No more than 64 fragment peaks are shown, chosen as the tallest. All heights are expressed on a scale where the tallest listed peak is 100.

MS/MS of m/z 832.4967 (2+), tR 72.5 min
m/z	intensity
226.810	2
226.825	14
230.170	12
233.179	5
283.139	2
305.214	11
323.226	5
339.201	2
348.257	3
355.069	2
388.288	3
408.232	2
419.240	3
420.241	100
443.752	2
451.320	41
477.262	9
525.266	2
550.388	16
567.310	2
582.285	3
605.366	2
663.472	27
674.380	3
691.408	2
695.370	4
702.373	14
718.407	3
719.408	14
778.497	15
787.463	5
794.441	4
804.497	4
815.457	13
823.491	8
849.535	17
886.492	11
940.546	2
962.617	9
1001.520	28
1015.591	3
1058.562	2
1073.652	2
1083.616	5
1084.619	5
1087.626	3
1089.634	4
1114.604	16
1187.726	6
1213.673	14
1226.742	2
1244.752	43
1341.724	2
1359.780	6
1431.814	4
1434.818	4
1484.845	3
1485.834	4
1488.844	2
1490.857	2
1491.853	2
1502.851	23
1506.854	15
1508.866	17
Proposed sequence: (tmtpro)-N(deam)GPQLADLVK(tmtpro) (prob. 99%)
Matched intensity: 68%
Bond coverage: 8 of 9
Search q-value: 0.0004
Fragment annotation:
m/z 420.241: b1
m/z 1244.752: y9
m/z 451.320: y1
m/z 1001.520: b7
m/z 663.472: y3
m/z 849.535: y5
m/z 1114.604: b8
m/z 550.388: y2
m/z 778.497: y4
m/z 702.373: b4
m/z 1213.673: b9
m/z 815.457: b5
m/z 886.492: b6
m/z 305.214: intact tag
m/z 477.262: b2
m/z 962.617: y6
m/z 823.491: prec-H2O++
m/z 1187.726: y8
m/z 787.463: a5
m/z 674.380: a4
m/z 525.266: int. PQLAD
m/z 1226.742: y9-H2O
m/z 1073.652: y7-NH3
m/z 283.139: int. GPQ
m/z 339.201: int. PQL

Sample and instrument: Digestion of the proteins employed trypsin. The mass spectrometer used for acquisition was Orbitrap Fusion Lumos.